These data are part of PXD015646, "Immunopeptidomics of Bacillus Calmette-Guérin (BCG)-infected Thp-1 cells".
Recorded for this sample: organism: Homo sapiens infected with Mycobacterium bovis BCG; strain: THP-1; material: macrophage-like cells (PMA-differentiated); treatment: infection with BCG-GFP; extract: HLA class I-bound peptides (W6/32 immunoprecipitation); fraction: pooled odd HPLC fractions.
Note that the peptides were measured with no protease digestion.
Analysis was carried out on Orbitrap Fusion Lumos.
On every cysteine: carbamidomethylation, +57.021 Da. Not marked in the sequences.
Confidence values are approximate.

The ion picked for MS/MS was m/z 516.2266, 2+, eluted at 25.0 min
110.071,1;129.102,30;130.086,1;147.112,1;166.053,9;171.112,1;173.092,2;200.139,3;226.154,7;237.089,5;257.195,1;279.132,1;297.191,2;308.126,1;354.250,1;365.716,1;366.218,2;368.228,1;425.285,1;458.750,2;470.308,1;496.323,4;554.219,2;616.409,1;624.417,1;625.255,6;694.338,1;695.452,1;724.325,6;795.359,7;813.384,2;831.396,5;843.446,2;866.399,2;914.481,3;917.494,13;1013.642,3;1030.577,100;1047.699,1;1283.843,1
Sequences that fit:
- ATHEDAVAAM[+15.9949] (confidence 0.99)
PTMs: oxidation on M10; Formula: C41H66N12O17S; Calculated mass: 1030.4390 Da; Mass error: -0.3 ppm; Bond coverage: 6 of 9; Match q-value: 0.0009; Residues the ladder does not order: A1-T2, H3-D5
What each peak is:
166.053 y1+
795.359 b8+
724.325 b7+
625.255 b6+
237.089 y2+
866.399 b9+
173.092 b2+
554.219 b5+
110.071 H immonium
308.126 y3+